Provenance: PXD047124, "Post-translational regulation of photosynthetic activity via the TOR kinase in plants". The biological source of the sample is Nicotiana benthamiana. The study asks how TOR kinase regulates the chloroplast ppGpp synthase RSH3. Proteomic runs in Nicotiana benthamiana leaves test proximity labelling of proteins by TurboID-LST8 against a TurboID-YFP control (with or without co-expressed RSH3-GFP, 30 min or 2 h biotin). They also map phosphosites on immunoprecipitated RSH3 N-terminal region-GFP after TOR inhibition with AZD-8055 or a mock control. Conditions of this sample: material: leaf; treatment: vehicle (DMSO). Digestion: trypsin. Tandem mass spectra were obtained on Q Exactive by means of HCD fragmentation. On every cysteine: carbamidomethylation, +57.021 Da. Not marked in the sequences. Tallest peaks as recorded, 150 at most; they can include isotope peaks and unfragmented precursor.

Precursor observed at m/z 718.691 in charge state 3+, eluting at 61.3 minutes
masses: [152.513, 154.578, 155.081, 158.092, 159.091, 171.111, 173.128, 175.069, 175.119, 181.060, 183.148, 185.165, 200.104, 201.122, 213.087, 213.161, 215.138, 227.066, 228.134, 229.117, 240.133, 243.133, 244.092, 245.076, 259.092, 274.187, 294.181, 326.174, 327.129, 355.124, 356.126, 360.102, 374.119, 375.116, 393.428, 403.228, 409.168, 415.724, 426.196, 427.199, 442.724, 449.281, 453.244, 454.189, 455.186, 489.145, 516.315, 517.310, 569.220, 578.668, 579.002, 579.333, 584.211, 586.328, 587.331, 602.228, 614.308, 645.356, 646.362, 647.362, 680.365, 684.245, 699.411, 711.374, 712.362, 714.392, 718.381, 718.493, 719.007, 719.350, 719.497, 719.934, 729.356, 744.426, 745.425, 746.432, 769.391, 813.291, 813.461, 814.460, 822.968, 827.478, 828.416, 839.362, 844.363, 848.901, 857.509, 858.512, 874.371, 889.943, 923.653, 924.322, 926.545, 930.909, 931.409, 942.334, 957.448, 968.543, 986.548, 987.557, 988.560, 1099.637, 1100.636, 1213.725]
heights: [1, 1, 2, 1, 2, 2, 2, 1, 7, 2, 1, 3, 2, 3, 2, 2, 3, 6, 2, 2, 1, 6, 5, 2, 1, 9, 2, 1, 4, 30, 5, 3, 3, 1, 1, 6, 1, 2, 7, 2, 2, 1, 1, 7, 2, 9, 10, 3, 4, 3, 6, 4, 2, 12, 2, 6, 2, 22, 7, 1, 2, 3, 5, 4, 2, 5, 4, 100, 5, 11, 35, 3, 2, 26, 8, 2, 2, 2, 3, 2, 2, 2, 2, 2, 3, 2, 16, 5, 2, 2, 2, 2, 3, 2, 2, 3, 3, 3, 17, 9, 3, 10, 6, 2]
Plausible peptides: {"[Gln->pyro-Glu]-QDQVDDEELLELVELEVR": "90%"}
PTMs: cyclisation to pyroglutamate on the N-terminus
Theoretical neutral mass: 2153.0376 Da
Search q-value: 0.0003
Measured neutral mass: 2153.051 Da
Peak annotations: 355.124 -> b3, 744.426 -> y6, 645.356 -> y5, 986.548 -> y8, 857.509 -> y7, 1099.637 -> y9, 516.315 -> y4, 987.557 -> y8 iso1, 274.187 -> y2, 489.145 -> int. DDEE, 745.425 -> y6 iso1, 646.362 -> y5 iso1, 454.189 -> b4, 426.196 -> a4, 175.119 -> y1, 243.133 -> int. EL, 403.228 -> y3, 227.066 -> b2, 1100.636 -> y9 iso1, 356.126 -> b3 iso1, 244.092 -> int. DQ, 858.512 -> y7 iso1, 327.129 -> a3, 569.220 -> b5, 215.138 -> int. EL-CO, 185.165 -> int. LV-CO, 201.122 -> int. VE-CO, 988.560 -> y8 iso2, 968.543 -> y8-H2O, 374.119 -> int. DEE, 360.102 -> int. DDE, 684.245 -> b6, 942.334 -> b8, 229.117 -> int. VE, 813.291 -> b7, 228.134 -> int. QV, 245.076 -> int. DE, 213.161 -> int. LV, 746.432 -> y6 iso2, 924.322 -> b8-H2O, 427.199 -> a4 iso1, 158.092 -> y1-NH3, 259.092 -> int. EE, 647.362 -> y5 iso2